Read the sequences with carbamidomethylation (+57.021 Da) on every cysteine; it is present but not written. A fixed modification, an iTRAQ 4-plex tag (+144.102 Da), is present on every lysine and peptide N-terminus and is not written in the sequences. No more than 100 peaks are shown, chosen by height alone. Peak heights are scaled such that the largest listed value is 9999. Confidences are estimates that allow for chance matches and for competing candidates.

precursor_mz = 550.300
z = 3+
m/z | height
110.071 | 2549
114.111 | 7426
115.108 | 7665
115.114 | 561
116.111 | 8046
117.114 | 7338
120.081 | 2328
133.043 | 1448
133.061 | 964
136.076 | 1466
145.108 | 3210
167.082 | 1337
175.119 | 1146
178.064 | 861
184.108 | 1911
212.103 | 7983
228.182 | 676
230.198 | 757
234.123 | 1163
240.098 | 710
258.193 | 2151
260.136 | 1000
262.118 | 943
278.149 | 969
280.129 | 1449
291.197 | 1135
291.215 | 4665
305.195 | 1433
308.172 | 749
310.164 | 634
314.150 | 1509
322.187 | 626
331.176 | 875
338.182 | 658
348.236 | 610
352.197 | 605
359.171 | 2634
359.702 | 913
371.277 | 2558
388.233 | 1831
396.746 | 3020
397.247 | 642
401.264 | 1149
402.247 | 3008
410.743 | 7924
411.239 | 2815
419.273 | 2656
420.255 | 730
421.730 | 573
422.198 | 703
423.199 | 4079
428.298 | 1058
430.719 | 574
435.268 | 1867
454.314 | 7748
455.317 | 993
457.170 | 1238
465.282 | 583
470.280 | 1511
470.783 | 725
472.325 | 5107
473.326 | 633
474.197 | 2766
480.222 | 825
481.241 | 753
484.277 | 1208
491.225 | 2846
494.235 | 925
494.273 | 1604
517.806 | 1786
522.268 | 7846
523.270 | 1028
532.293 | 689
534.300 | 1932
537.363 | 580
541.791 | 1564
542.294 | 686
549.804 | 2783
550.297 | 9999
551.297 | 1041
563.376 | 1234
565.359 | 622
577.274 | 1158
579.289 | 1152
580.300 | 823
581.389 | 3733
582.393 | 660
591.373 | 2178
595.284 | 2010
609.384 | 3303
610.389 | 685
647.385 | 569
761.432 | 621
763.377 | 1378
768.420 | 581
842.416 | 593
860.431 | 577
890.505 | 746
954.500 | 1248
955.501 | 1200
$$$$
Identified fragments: 291.215 y1 +K | 419.273 y2 +Q | 534.300 y3 +D | 647.385 y4 +L | 761.432 y5 +N | 260.136 b1 +D | 423.199 b2 +Y | 522.268 b3 +V | 401.264 y2-H2O | 402.247 y2-NH3 | 494.273 a3 | 550.297 parent^3+ | 136.076 immonium Y | 145.108 cleaved tag | 114.111 reporter ion | 115.108 reporter ion | 115.114 reporter ion | 116.111 reporter ion | 117.114 reporter ion | 523.270 b3 M+1
Proposed peptide: DYVPPTANLDQK (very likely)
Formula: C68[13C]6H117N17[15N]2O23
Monoisotopic mass: 1647.8712 Da
Bond coverage: 8 of 11
Precursor neutral mass: 1647.878 Da

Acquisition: The sample analysed here came from Mus musculus. Sample conditions: material: sperm; itraq mix: Cmtm4 knockout and wild type. Digestion of the proteins employed trypsin. Mass spectrometer used: Q Exactive.